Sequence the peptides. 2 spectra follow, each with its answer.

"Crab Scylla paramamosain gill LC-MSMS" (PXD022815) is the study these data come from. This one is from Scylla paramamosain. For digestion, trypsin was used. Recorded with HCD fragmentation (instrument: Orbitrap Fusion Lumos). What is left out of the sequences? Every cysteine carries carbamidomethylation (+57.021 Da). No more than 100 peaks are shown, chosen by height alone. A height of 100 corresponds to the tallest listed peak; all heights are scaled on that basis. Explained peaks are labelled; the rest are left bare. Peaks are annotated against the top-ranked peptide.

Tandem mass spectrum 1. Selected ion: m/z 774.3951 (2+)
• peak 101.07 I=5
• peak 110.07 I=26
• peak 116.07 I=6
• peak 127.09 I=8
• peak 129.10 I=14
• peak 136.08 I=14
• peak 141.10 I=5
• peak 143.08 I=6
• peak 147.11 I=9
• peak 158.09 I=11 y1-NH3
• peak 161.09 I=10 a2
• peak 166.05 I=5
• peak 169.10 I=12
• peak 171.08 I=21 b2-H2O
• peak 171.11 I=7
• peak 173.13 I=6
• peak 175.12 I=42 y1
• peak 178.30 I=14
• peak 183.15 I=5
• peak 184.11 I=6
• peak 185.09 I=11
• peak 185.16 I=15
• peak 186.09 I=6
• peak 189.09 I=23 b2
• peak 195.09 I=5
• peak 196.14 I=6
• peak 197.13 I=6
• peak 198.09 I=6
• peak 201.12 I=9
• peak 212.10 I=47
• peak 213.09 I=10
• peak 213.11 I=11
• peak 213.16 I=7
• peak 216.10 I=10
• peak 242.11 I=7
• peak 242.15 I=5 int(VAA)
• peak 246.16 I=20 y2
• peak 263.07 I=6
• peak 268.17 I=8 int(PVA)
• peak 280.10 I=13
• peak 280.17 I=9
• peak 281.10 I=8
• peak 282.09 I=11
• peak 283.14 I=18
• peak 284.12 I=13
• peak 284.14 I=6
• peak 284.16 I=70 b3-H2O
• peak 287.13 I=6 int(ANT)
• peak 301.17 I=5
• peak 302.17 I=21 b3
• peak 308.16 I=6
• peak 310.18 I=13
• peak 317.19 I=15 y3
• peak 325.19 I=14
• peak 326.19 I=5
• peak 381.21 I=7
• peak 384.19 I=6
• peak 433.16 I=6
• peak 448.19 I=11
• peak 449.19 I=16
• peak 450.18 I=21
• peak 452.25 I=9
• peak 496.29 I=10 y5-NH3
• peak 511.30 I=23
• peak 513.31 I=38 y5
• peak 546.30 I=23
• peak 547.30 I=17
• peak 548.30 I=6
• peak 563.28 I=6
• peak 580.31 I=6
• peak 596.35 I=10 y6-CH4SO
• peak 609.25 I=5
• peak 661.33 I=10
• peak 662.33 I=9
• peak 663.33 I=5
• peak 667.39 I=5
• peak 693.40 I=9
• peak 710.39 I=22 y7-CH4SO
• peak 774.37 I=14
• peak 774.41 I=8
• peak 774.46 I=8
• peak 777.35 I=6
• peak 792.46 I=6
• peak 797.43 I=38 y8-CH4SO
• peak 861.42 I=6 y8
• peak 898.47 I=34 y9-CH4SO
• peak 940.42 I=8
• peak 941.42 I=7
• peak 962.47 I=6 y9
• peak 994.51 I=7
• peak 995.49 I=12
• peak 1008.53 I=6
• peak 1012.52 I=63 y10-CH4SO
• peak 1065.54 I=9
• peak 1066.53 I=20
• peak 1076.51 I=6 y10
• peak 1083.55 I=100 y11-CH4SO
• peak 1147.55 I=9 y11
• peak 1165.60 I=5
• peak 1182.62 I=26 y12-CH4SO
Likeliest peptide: TSLVANTSNM[+15.9949]PVAAR, probability 99%

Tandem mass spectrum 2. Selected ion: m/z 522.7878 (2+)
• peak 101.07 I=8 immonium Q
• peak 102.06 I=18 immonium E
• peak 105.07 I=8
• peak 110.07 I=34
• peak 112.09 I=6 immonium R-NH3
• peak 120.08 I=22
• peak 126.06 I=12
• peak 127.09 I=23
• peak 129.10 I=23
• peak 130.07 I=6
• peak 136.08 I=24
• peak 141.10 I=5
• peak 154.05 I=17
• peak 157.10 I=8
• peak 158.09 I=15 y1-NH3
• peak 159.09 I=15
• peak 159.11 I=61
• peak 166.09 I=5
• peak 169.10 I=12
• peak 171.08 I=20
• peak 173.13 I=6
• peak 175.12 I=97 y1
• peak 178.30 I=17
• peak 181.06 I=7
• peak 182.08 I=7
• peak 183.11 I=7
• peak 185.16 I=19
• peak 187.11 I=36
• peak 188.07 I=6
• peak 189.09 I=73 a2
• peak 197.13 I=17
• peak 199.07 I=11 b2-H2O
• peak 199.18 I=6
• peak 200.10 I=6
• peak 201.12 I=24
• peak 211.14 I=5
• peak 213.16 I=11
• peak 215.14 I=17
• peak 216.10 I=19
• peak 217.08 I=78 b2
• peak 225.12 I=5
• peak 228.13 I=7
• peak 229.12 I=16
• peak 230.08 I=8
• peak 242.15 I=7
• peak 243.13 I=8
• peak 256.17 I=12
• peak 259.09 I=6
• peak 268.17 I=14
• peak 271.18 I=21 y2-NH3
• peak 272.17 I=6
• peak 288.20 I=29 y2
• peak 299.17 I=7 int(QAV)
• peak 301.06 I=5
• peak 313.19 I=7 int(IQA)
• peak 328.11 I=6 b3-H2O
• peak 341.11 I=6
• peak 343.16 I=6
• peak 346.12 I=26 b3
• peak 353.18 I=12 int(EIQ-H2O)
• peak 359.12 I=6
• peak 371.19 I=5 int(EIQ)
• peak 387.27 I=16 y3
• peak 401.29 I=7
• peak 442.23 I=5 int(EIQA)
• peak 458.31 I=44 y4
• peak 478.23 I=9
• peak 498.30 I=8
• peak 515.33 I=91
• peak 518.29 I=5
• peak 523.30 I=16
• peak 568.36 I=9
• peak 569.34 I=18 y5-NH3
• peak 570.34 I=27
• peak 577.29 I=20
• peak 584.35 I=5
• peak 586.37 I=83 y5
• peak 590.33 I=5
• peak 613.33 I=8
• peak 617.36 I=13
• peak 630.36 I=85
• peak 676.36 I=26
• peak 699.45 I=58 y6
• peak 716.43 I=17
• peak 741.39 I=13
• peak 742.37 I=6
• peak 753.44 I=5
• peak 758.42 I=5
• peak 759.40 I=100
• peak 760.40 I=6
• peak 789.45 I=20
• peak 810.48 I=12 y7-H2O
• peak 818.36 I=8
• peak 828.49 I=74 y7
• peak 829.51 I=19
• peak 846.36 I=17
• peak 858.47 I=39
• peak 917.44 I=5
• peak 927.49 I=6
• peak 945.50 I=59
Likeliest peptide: SEEIQAVLR, probability 99%